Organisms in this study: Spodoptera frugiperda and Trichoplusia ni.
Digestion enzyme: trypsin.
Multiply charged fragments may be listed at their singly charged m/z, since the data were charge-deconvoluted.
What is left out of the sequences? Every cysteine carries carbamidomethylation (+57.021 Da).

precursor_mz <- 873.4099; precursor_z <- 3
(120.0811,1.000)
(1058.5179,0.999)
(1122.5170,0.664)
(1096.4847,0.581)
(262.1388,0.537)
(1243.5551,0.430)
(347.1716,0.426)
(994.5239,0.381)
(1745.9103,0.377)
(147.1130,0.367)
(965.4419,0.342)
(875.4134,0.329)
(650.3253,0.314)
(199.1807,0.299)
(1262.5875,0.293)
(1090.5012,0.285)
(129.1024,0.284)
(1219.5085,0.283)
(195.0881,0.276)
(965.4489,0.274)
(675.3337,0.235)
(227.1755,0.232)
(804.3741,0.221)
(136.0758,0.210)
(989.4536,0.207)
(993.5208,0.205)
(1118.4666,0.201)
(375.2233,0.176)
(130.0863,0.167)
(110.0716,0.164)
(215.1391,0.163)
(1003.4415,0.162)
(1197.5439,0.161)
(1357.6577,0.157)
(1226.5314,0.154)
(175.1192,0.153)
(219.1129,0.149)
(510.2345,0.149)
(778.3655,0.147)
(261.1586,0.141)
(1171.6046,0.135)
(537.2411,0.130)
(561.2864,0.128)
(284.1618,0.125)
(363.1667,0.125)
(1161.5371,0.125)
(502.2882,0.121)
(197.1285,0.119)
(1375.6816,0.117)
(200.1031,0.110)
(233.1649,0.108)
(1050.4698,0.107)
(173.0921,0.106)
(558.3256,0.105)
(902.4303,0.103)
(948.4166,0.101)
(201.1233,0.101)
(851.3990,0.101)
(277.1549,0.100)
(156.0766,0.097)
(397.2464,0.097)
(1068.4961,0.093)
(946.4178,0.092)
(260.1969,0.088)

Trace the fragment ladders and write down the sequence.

Taking the precursor at m/z 873.4099 with its charge of 3+, we get a neutral mass of 2617.208 Da.

y series, C-terminal end first, starting from the mass of water plus a proton (19.018):
y1 147.1130: +128.0952 = K
y2 262.1388: +115.0258 = maybe D
y3 375.2233: +113.0845 = L/I
y? 561.2864: +186.0631 = a gap (could be W, or A + D, or E + G, in either order)
y? 675.3337: +114.0473 = N
y? 804.3741: +129.0404 = E
y? 875.4134: +71.0393 = A
y? 989.4536: +114.0402 = N
y? 1090.5012: +101.0476 = T
y? 1161.5371: +71.0359 = A
y? 1262.5875: +101.0504 = T
y? 1375.6816: +113.0941 = L/I
End of the y ladder to MH+: 1242.53 = a gap, not read here

We read the b series from the N-terminus, starting from a proton (1.007):
b2 195.0881: +194.0808 = a gap (could be G + H, in either order)
b? 537.2411: +342.1530 = a gap, not read here
b? 650.3253: +113.0842 = L/I
b? 851.3990: +201.0737 = a gap (could be N + S, in either order)
b? 965.4419: +114.0429 = N
b? 1096.4847: +131.0428 = M
b? 1243.5551: +147.0704 = F

So far the sequence reads <gap 194.0808><gap 342.1530>L<gap 201.0737>NMFLTATNAEN<gap 186.0631>L<gap 115.0258>K, with masses in place of the unread parts. Each L may be isoleucine.

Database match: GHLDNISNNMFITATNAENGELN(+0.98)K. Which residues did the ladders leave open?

GH weighs 194.080, for the gap of 194.0808.
LDN weighs 342.154, for the gap of 342.1530.
SN weighs 201.075, for the gap of 201.0737.
GE weighs 186.064, for the gap of 186.0631.
N(+0.98) weighs 115.027, for the gap of 115.0258.
The peptide's calculated mass is 2617.208 Da.

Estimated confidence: 99%
Assignments:
imm(H)	110.0716
imm(F)	120.0811
y1-H2O	129.1024
y1-NH3	130.0863
y1	147.1130
int TA	173.0921
b2	195.0881
int IT-H2O	197.1285
int IS	201.1233
int IT	215.1391
int FI-CO	233.1649
int FI	261.1586
y2	262.1388
y3	375.2233
b5	537.2411
y5	561.2864
b6	650.3253
y6	675.3337
y7	804.3741
b8	851.3990
y8	875.4134
b9-NH3	948.4166
b9	965.4419
y9	989.4536
a10	1068.4961
y10	1090.5012
b10	1096.4847
y11	1161.5371
b11-NH3	1226.5314
b11	1243.5551
y12	1262.5875
y13-H2O	1357.6577
y13	1375.6816